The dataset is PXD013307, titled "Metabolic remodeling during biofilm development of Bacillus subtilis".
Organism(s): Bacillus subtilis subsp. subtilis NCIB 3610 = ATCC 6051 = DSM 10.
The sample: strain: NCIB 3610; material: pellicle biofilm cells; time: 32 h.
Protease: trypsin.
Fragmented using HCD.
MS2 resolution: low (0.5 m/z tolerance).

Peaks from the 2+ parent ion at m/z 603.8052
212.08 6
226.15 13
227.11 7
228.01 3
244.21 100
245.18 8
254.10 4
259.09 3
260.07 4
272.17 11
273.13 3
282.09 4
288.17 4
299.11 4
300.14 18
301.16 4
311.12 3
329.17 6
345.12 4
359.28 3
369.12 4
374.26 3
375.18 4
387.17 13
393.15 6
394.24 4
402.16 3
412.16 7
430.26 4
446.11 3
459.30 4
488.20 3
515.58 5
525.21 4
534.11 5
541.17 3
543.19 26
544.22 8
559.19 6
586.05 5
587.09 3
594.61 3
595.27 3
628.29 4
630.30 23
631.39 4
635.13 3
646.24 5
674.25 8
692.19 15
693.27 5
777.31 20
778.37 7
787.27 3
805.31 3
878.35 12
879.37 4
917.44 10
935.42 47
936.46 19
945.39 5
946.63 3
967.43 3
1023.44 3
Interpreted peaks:
y3 +DPK	359.28
y4 +S	446.11
y5 +P	543.19
y6 +S	630.30
y7 +F	777.31
y8 +T	878.35
y9 +G	935.42
b3 +TGI	272.17
b4 +G	329.17
b5 +T	430.26
y2-H2O	226.15
y9-H2O	917.44
b3-H2O	254.10
b4-H2O	311.12
b5-H2O	412.16
b6-H2O	559.19
b7-H2O	646.24
b10-H2O	945.39
a5	402.16
y2 or a3	244.21
y5 isotope	544.22
y6 isotope	631.39
y7 isotope	778.37
y8 isotope	879.37
y9 isotope	936.46
Peptide candidates:
  TGIGTFSPSDPK: confident
Modified residues: none | Elemental formula: C53H83N13O19 | Calculated mass: 1205.5928 Da | Precursor mass error: +2.5 ppm | Intensity explained: 64% | Bonds covered: 7 of 11 | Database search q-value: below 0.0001 | Protein match: ATP-dependent protease PrkA (prkA, P39134) | Observed mass: 1205.596 Da | Order not shown by the fragments: T1-I3, D10-K12